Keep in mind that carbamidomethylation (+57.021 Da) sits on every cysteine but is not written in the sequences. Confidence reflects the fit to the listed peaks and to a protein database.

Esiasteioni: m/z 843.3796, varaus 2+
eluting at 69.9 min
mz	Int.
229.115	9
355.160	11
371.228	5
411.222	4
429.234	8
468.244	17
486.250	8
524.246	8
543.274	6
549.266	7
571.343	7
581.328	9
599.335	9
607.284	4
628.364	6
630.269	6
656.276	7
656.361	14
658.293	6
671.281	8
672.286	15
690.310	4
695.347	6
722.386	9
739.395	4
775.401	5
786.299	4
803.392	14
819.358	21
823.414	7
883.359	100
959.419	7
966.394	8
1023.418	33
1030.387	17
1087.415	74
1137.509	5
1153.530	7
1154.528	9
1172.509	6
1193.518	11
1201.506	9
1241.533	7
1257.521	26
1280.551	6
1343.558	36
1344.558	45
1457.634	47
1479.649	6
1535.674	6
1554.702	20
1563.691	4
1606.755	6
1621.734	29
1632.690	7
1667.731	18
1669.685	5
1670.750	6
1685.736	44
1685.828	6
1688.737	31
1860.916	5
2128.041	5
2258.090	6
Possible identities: {"DILSGIGM(ox)PDM(ox)FSDR": "99%"}
Mods: oxidation on M8 and oxidation on M11; Molecular formula: C70H112N18O26S2; Mass error: +0.6 ppm; Backbone bonds with an ion: 10 of 14; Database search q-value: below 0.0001
Fragment matches: 883.36 = y7; 1087.42 = y9; 1457.63 = y13; 1344.56 = y12; 1685.74 = parent; 1023.42 = y9-CH4SO; 1257.52 = y11; 819.36 = y7-CH4SO; 468.24 = b5-H2O; 1030.39 = y8; 803.39 = b8; 656.36 = b7; 1193.52 = y11-CH4SO; 599.34 = b6; 581.33 = b6-H2O; 229.12 = b2; 671.28 = y5; 966.39 = y8-CH4SO; 486.25 = b5; 429.23 = b4; 524.25 = y4; 571.34 = a6; 1280.55 = y12-CH4SO; 628.36 = a7; 371.23 = internal ILSG; 775.40 = a8; 607.28 = y5-CH4SO; 411.22 = b4-H2O; 786.30 = y6; 739.40 = b8-CH4SO

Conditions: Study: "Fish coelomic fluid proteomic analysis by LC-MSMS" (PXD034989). Peptides were generated by digestion with trypsin. Acquired on timsTOF Pro.